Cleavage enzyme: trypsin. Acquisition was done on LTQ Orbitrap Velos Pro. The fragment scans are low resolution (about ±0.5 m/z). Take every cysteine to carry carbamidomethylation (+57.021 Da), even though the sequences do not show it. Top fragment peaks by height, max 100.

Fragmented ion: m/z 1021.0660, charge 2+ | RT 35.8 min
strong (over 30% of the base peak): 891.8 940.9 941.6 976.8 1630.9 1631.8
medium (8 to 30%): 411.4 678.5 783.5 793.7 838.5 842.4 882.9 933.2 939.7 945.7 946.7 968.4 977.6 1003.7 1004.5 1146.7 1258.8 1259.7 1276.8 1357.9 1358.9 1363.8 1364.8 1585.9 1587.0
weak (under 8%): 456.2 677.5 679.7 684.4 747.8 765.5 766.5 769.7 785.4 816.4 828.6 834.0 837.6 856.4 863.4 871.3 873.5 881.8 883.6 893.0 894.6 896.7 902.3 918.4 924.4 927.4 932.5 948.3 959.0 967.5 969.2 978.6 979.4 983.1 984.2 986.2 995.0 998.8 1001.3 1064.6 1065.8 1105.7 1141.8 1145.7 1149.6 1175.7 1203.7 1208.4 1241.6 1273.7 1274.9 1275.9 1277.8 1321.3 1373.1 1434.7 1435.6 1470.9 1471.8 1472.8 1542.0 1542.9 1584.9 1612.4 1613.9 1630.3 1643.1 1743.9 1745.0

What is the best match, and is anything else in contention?
TPVIPVASPDPALVNNPVVAA, 0.98

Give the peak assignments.
1631.8 (y17 M+1), 1630.9 (y17), 1357.9 (b14), 1585.9 (b16), 1587.0 (b16 M+1), 1358.9 (b14 M+1), 1258.8 (b13), 1363.8 (y14), 977.6 (b10), 411.4 (b4), 1276.8 (y13), 1364.8 (y14 M+1), 678.5 (b7), 783.5 (y8), 1277.8 (y13 M+1), 1471.8 (b15), 1145.7 (b12), 1613.9 (y17-NH3), 1064.6 (y11), 684.4 (y7), 896.7 (y9), 978.6 (b10 M+1), 456.2 (y5)

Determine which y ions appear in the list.
y5, y7, y8, y9, y11, y13, y14 and y17.

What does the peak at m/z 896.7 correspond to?
The ion y9 accounts for m/z 896.7: the last 9 residues (LVNNPVVAA), charge 1+.